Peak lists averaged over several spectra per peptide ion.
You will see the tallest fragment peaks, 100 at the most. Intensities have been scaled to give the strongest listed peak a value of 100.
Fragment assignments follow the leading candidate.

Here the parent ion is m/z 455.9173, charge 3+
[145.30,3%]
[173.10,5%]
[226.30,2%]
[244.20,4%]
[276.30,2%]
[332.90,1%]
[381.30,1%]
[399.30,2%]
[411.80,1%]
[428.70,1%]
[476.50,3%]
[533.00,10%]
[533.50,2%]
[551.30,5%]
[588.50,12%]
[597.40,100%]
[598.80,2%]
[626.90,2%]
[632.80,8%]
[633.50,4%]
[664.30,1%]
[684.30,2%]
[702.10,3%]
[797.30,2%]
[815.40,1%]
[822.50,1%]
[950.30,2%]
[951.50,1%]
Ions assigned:
* 597.40 = y_11++
* 588.50 = y_11-H2O++
* 533.00 = y_10++
* 632.80 = y_12++
* 173.10 = b_2
* 551.30 = y_5
* 244.20 = y_2
* 476.50 = y_9++
* 276.30 = y_5++
* 815.40 = b_8
* 822.50 = y_8
Putative peptide: TAEIESALVAHPK (high)
Protein match: Acetyl-coenzyme A synthetase (acs, P27550)
Protein positions: 529-541
Species: Escherichia coli

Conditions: Derived from Escherichia coli. Fragmentation method: CID. Expect fragment mass errors of up to 0.5 m/z.